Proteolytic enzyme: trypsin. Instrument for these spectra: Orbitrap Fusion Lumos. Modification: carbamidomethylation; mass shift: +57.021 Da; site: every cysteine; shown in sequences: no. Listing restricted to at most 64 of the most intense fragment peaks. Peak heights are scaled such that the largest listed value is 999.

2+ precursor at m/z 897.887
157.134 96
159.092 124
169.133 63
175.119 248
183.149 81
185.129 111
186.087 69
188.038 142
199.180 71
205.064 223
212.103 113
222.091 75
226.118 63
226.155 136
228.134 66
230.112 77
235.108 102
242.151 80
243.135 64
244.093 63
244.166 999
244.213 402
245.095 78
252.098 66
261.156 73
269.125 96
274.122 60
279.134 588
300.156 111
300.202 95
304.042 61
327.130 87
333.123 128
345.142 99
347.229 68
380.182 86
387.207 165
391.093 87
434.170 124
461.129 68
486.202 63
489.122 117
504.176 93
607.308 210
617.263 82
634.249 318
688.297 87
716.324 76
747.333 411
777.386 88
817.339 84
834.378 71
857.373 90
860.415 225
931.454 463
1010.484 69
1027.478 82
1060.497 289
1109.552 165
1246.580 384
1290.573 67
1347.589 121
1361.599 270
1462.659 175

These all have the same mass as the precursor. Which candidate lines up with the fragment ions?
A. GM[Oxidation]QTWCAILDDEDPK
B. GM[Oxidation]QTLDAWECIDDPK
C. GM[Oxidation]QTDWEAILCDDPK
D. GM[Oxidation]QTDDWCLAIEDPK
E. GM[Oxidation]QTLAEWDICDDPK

Option C, GM[Oxidation]QTDWEAILCDDPK.

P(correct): 99%
Matched peaks:
* 157.134 = internal AI-CO
* 159.092 = immonium W
* 185.129 = internal AI
* 205.064 = b2
* 212.103 = internal QT-H2O
* 226.155 = y2-H2O
* 230.112 = internal QT
* 244.166 = y2
* 269.125 = b3-CH4SO
* 274.122 = internal LC
* 327.130 = internal QTD-H2O
* 333.123 = b3
* 345.142 = internal QTD
* 387.207 = internal ILC
* 391.093 = internal CDD
* 434.170 = b4
* 504.176 = internal LCDD
* 634.249 = y5
* 747.333 = y6
* 860.415 = y7
* 931.454 = y8
* 1060.497 = y9
* 1246.580 = y10
* 1361.599 = y11
* 1462.659 = y12